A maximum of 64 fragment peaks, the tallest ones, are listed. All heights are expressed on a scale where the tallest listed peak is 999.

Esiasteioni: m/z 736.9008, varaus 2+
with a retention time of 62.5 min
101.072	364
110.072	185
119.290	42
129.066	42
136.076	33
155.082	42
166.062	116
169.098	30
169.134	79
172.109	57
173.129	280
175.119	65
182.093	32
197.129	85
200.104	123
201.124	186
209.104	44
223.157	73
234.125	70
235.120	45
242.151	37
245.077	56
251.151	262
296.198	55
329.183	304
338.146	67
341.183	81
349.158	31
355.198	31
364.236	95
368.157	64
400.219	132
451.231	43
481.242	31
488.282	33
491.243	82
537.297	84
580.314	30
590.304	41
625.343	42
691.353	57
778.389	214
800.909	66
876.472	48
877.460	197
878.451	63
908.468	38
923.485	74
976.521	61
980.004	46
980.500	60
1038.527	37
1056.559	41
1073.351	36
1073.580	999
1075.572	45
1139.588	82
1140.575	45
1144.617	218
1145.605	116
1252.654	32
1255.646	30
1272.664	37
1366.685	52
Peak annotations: 1073.580: y10+, 101.072: immonium Q, 329.183: b3+, 173.129: a2+, 1144.617: y11+, 778.389: y7+, 877.460: y8+, 201.124: b2+, 400.219: b4+, 200.104: QA internal, 197.129: PV internal, 537.297: y10++, 491.243: y4+, 169.134: PV-CO internal, 175.119: y1+, 976.521: y9+, 172.109: QA-CO internal, 691.353: y6+, 296.198: PVV internal, 1056.559: y10-NH3+, 590.304: y5+, 242.151: LQ internal, 1272.664: y12+, 169.098: AP internal, 1255.646: y12-NH3+
Candidate peptides: {"SLQAPVVSTVGMQR": "very strong"}
Molecular formula: C62H109N19O20S; Error: +3.6 ppm; Bond coverage: 10 of 13; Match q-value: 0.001; Taxon: Homo sapiens

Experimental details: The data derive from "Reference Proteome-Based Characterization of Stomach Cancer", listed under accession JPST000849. Source organism: Homo sapiens. Sample conditions: strain: SNU-16; material: cells; health: stomach cancer; fraction: fraction 6. Proteolysis: trypsin. The peptide ions were fragmented by HCD; the mass spectrometer was Q Exactive.